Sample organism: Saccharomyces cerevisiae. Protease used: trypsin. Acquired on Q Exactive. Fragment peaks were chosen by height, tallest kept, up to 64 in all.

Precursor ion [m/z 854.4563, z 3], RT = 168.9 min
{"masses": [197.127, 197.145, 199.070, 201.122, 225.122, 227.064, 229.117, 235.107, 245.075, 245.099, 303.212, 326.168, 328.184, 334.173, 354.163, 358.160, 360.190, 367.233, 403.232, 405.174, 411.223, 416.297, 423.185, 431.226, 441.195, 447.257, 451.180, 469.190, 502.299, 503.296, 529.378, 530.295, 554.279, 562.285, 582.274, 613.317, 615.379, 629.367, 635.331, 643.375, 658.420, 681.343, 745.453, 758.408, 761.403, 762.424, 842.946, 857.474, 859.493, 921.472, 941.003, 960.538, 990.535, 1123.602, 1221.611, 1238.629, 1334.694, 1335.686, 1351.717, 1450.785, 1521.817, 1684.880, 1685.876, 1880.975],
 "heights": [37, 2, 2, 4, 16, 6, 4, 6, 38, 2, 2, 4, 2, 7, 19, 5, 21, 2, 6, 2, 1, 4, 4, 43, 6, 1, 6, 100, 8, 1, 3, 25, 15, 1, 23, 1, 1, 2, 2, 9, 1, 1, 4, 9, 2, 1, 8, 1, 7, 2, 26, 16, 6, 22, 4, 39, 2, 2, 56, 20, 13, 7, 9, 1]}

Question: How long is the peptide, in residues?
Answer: The peptide is 22 residues long.

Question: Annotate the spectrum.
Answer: y_2 = 303.212 | y_3 = 416.297 | y_4 = 529.378 | y_5 = 658.420 | y_6 = 745.453 | y_7 = 859.493 | y_8 = 960.538 | y_9 = 1123.602 | y_10 = 1238.629 | y_11 = 1351.717 | y_12 = 1450.785 | y_13 = 1521.817 | y_14 = 1684.880 | y_14(2+) = 842.946 | y_16(2+) = 941.003 | y_17(2+) = 990.535 | b_2 = 225.122 | b_3 = 354.163 | b_4 = 469.190 | b_5 = 582.274 | b_6 = 681.343 | y_10-NH3 = 1221.611 | y_11-NH3 = 1334.694 | b_4-H2O = 451.180 | a_2 = 197.127 | a_3 = 326.168 | a_4 = 441.195 | a_5 = 554.279 | internal DL-CO = 201.122 | internal ED-H2O = 227.064 | internal DL = 229.117 | internal YA = 235.107 | internal ED = 245.075 | internal DLV = 328.184 | internal VYA = 334.173 | internal IED = 358.160 | internal PVY = 360.190 | internal PVYA = 431.226 | internal YAVL = 447.257 | internal PVYAV = 530.295 | internal PVYAVL = 643.375 | y_11-NH3 13C = 1335.686 | y_14 13C = 1685.876

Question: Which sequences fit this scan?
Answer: [-17.0265]-QIEDLVPVYAVLDYTNSEIIKR
Probability: 99%
Close rivals: nothing close

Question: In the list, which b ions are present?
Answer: b2, b3, b4, b5 and b6.

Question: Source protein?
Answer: Acetolactate synthase small subunit, mitochondrial (ILV6, P25605), residues 138 to 159.